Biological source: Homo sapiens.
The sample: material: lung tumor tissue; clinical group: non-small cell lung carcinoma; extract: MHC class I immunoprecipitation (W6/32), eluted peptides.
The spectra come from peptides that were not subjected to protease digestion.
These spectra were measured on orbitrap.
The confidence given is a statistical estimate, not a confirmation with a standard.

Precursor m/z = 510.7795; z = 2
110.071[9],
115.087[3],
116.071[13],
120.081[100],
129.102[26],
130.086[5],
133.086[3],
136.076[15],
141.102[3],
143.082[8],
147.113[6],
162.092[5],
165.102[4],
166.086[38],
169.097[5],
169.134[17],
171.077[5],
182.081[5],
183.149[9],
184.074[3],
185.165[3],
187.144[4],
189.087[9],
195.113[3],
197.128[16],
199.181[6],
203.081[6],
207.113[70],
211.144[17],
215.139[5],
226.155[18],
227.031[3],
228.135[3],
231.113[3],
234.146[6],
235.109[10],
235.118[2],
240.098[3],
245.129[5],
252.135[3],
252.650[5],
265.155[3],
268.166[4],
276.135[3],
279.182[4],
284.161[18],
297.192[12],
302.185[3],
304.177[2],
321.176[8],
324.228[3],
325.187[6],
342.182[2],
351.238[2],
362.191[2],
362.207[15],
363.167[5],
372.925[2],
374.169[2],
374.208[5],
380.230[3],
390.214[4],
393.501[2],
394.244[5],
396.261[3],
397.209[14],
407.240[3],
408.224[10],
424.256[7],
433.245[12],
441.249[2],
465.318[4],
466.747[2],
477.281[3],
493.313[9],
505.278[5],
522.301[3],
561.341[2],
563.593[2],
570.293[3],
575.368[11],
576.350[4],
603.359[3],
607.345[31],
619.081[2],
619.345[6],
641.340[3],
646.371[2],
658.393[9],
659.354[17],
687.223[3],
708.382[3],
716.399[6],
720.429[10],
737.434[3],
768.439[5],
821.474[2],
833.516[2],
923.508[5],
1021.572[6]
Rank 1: SFQPKAPVF, 99%
PTMs: none
Chemical formula: C50H73N11O12
Monoisotopic mass: 1019.5440 Da
Mass error: +0.4 ppm
Bond coverage: 7 of 8
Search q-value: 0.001
Organism: Homo sapiens
Order not shown by the fragments: S1-F2
Peak identities:
  120.081 immonium F
  166.086 y1+
  207.113 a2+
  235.109 b2+
  265.155 y2+
  268.166 internal APV
  297.192 internal PKA
  321.176 b6-H2O++
  362.207 y3+
  363.167 b3+
  394.244 internal PKAP
  396.261 internal KAPV
  433.245 y4+
  493.313 internal PKAPV
  561.341 y5+
  641.340 b6-H2O+
  658.393 y6+
  659.354 b6+